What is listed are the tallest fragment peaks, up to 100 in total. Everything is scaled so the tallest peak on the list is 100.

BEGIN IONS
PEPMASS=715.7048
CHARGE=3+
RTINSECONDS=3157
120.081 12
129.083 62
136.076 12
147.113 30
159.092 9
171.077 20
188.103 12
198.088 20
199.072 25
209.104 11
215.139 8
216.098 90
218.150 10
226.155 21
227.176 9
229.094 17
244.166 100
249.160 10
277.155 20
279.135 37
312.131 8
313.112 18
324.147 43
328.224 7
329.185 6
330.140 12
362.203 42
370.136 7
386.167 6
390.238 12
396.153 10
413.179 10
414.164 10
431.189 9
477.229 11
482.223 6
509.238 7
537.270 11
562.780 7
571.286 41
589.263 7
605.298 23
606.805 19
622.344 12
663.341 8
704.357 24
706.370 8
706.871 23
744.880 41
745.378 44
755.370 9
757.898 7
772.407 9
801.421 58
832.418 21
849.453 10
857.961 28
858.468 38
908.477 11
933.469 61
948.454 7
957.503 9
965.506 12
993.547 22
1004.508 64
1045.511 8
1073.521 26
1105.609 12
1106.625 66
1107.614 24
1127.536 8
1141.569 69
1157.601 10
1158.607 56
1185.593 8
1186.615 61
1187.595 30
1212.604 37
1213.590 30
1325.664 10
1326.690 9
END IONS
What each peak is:
b2	216.098
y11	1141.569
y10	1004.508
y9	933.469
y15^2	801.421
y14^2+i	745.378
y4	362.203
y14^2	744.880
y11^2	571.286
y16^2+i	858.468
y12	1212.604
y1	147.113
y16^2	857.961
b2-17	199.072
y7	704.357
y6	605.298
y8	832.418
b2-18	198.088
internal-LY	277.155
y12^2	606.805
b3-17	313.112
internal-NN	229.094
y18^2	965.506
internal-LLY	390.238
a2	188.103
b3	330.140
imm Y	136.076
internal-AH	209.104
y17^2	908.477
y5	477.229
y2	218.150
internal-LY-28	249.160
b4-18	413.179
y16-17^2	849.453
b4-17	414.164
y13	1325.664
internal-LL	227.176
b4	431.189
y13^2	663.341
internal-TL	215.139
b3-18	312.131
internal-TLL	328.224
internal-NTL	329.185
Match: TNNTLLYLAHATQVQDGSAK (99%)
Chemical formula: C92H149N27O32
Calculated monoisotopic mass: 2144.0862 Da
Mass error: +3.0 ppm
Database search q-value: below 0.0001

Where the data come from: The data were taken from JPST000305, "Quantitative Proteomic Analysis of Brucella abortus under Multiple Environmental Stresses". Taxonomy: Brucella abortus. Recorded for this sample: strain: 104-M; material: cells. Proteolysis was carried out with trypsin. Mass spectrometer: Q Exactive.